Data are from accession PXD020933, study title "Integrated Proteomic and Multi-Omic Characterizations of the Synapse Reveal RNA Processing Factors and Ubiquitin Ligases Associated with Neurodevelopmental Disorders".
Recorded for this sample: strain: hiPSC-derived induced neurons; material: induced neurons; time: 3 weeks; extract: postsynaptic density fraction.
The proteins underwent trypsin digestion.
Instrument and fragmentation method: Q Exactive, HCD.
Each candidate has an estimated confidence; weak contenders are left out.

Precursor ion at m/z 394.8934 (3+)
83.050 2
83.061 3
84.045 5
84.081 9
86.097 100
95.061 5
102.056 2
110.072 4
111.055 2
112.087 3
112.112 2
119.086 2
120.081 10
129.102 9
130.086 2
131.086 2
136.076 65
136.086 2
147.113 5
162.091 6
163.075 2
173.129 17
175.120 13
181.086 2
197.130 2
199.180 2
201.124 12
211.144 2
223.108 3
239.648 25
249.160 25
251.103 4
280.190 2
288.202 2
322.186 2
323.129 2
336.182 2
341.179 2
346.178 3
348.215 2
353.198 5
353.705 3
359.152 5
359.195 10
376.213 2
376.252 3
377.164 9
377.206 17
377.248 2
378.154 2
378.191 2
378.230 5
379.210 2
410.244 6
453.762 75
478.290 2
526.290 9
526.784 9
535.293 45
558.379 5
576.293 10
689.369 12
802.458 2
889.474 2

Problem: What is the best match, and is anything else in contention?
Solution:
- LYSLLDRFR	firm, 99%

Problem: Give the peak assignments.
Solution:
86.097: Imm-L/I
112.087: Imm-R-NH3
120.081: Imm-F
136.076: Imm-Y
173.129: int(SL-CO)
175.120: y1
201.124: int(SL)
223.108: int(YS-CO)
239.648: y3^2
249.160: a2
251.103: int(YS)
322.186: y2
346.178: b3-H2O
353.705: y5^2
410.244: y6^2
453.762: y7^2
478.290: y3
526.290: y8-H2O^2
526.784: y8-NH3^2
535.293: y8^2
576.293: y4-NH3
689.369: y5-NH3
802.458: y6-NH3
889.474: y7-NH3

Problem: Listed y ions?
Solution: y1, y2, y3, y5, y6, y7 and y8.

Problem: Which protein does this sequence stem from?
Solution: Huntingtin (HTT, P42858, Homo sapiens), residues 2055 to 2063; the same sequence is also encoded elsewhere (other genes: 1).

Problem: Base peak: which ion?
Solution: m/z 86.097 is Imm-L/I: the immonium ion of leucine or isoleucine.